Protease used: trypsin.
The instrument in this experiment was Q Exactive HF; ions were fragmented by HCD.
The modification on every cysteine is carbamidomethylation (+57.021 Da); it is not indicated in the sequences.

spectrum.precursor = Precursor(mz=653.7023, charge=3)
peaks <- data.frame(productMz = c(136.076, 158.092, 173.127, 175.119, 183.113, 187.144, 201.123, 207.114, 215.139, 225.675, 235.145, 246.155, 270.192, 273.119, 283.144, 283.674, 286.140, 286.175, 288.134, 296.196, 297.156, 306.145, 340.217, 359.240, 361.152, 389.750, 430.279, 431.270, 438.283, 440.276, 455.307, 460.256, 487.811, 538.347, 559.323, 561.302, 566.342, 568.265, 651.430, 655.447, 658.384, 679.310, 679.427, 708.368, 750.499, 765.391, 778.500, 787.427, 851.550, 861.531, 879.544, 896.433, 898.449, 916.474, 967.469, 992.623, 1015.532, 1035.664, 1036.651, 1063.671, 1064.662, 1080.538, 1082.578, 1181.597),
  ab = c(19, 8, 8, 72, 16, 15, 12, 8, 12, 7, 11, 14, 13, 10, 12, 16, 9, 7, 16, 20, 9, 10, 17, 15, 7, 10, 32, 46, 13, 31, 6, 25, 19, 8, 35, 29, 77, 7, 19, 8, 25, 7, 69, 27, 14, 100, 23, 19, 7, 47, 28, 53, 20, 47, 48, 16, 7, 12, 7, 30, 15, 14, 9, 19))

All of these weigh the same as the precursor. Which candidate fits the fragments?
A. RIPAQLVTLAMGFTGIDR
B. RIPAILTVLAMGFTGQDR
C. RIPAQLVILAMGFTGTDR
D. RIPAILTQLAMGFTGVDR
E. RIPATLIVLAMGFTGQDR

Option: A; peptide: RIPAQLVTLAMGFTGIDR. The b and y ions that match come to 20 for A, 3 for B, 11 for C, 3 for D and 3 for E.

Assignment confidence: confident, 99%
Identified fragments:
y1: 175.119
y4: 460.256
y5: 561.302
y6: 708.368
y7: 765.391
y8: 896.433
y9: 967.469
y11: 1181.597
b2: 270.192
b4: 438.283
b5: 566.342
b5++: 283.674
b6: 679.427
b6++: 340.217
b7: 778.500
b7++: 389.750
b8: 879.544
b8++: 440.276
b9: 992.623
b10: 1063.671
y1-NH3: 158.092
y2-NH3: 273.119
b8-H2O: 861.531
b8-H2O++: 431.270
b9-H2O++: 487.811
a5: 538.347
a6: 651.430
a7: 750.499
a8: 851.550
a10: 1035.664
int. VT-CO: 173.127
int. VT-H2O: 183.113
int. TL-CO: 187.144
int. VT: 201.123
int. TL: 215.139
int. GID: 286.140
int. TLA: 286.175
int. PAQ: 297.156
Apparently also in the isolation window: ASFYVYNTVEEVEALAR/3 at m/z 654.33, with y2 246.155, b3 306.145, y3 359.240, y4 430.279, y5 559.323, y7 787.427, y8 916.474